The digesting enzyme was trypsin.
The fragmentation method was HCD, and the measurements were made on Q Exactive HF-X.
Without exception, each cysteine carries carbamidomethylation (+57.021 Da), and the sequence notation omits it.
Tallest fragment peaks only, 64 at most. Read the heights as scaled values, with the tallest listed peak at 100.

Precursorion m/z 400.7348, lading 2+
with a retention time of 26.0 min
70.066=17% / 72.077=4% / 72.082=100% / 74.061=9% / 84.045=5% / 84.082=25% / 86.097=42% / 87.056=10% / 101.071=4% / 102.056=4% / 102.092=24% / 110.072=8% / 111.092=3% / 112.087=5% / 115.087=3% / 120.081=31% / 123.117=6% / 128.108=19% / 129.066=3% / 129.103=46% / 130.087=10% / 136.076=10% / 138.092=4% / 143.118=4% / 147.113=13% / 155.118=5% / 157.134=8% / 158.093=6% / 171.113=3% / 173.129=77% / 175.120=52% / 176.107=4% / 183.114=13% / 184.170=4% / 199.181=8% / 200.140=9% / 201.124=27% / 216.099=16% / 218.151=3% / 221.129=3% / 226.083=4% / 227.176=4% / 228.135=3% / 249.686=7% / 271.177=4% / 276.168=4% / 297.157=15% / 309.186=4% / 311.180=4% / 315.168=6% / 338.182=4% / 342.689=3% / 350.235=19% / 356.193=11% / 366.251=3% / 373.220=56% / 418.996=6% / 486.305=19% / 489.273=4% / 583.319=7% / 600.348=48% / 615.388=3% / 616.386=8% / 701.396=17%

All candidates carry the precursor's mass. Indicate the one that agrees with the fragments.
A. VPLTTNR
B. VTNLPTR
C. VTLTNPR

Option B. Count of matched b and y ions: 2 for A, 8 for B and 4 for C.

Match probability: 0.99
Fragment matches: 175.120 = y1, 276.168 = y2, 373.220 = y3, 486.305 = y4, 600.348 = y5, 701.396 = y6, 201.124 = b2, 315.168 = b3, 158.093 = y1-NH3, 356.193 = y3-NH3, 583.319 = y5-NH3, 342.689 = y6-NH3^2, 183.114 = b2-H2O, 297.157 = b3-H2O, 173.129 = a2, 200.140 = internal-NL-CO, 216.099 = internal-TN, 228.135 = internal-NL, 70.066 = immonium P, 72.082 = immonium V, 74.061 = immonium T, 86.097 = immonium L/I, 87.056 = immonium N, 112.087 = immonium R-NH3